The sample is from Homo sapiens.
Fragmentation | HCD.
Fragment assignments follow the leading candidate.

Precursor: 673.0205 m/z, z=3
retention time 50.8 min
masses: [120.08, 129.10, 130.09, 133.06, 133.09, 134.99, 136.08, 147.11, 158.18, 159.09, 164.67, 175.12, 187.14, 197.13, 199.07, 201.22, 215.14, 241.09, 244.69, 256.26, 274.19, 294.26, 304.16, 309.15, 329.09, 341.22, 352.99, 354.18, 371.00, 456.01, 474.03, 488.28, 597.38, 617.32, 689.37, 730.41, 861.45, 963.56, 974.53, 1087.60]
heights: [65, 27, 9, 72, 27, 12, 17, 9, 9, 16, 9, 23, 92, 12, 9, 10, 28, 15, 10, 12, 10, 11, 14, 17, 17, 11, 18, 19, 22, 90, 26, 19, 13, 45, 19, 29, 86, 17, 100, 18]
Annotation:
175.12: y1
304.16: y2
488.28: y4
617.32: y5
730.41: y6
861.45: y7
974.53: y8
Sequence: (+43.01)-MVEIRGNSIIMLEALER
Assignment confidence: 0.90
Other contenders: nothing close
Molecular formula: C85H149N25O27S2 | Precursor mass error: -4.9 ppm | Intensity explained: 29% | Bonds covered: 7 of 16 | Protein: Putative small nuclear ribonucleoprotein G-like protein 15 (SNRPGP15, A8MWD9) | Protein positions: 59-75 | Species: Homo sapiens | Stretches of unproven order: M1-I9, A14-L15